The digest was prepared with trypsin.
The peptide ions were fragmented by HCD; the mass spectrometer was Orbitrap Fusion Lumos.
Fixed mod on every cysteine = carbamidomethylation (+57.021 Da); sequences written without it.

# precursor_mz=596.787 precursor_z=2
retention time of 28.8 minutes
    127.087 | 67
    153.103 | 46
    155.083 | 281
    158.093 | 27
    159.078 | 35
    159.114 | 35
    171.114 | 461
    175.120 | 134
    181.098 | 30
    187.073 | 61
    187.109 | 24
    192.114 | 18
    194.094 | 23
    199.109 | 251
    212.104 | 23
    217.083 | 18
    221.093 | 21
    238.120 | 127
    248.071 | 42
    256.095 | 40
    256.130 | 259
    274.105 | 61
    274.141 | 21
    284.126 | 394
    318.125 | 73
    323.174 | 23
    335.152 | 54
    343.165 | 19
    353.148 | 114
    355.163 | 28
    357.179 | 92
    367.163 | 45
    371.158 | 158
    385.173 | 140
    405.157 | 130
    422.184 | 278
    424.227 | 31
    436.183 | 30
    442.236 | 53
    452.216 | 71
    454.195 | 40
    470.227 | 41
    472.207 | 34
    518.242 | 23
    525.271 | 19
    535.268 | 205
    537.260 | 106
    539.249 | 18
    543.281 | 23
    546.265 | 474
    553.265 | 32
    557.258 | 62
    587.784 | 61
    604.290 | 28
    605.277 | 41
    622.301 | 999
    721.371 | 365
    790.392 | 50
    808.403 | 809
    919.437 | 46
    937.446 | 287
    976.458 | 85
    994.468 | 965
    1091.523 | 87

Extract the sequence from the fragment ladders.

Neutral mass 1191.559 Da (precursor m/z 596.787, 2+).

y series, C-terminal end first, starting from the mass of water plus a proton (19.018):
y1 175.120: +156.102 = R
y2 335.152: +160.032 = C(+57.02)
y3 422.184: +87.032 = S
y4 535.268: +113.084 = L/I
y5 622.301: +87.033 = S
y6 721.371: +99.070 = V
y7 808.403: +87.032 = S
y8 937.446: +129.043 = E
y9 994.468: +57.022 = G
y10 1091.523: +97.055 = P
From: last y ion; to: whole peptide (MH+); difference: 101.04 = T

Reading from the N-terminal end, the b series starts at a proton (1.007):
b2 199.109: +198.102 = a gap (could be P + T, in either order)
b3 256.130: +57.021 = G
b4 385.173: +129.043 = E
b5 472.207: +87.034 = S

TPGESVSISCR matches; calculated mass 1191.555 Da. The steps do not tell L from I, so the letters chosen there are not shown by the ladders.

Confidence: 99%
Peak labels:
y5+ 622.30
y9+ 994.47
y7+ 808.40
y10++ 546.27
a2+ 171.11
int PGE 284.13
y6+ 721.37
y8+ 937.45
int PG 155.08
y3+ 422.18
b3+ 256.13
b2+ 199.11
y4+ 535.27
int PGES 371.16
b4+ 385.17
y1+ 175.12
y3-NH3+ 405.16
b3-H2O+ 238.12
y10-H2O++ 537.26
a4+ 357.18
y10+ 1091.52
y9-H2O+ 976.46
y2-NH3+ 318.13
int PG-CO 127.09
int PGESVS 557.26
p-H2O++ 587.78
int GES 274.11
int GE 187.07
y2+ 335.15
y7-H2O+ 790.39
y8-H2O+ 919.44
b4-H2O+ 367.16
int SC 248.07
int PGESV 470.23
y5-NH3+ 605.28
int GES-H2O 256.10
b5-H2O+ 454.20
int SV-CO 159.11
int GE-CO 159.08
b5+ 472.21
b6-H2O+ 553.27
b2-H2O+ 181.10
y5-H2O+ 604.29
y1-NH3+ 158.09
int SV 187.11
y4-NH3+ 518.24
int SVS 274.14
int ES 217.08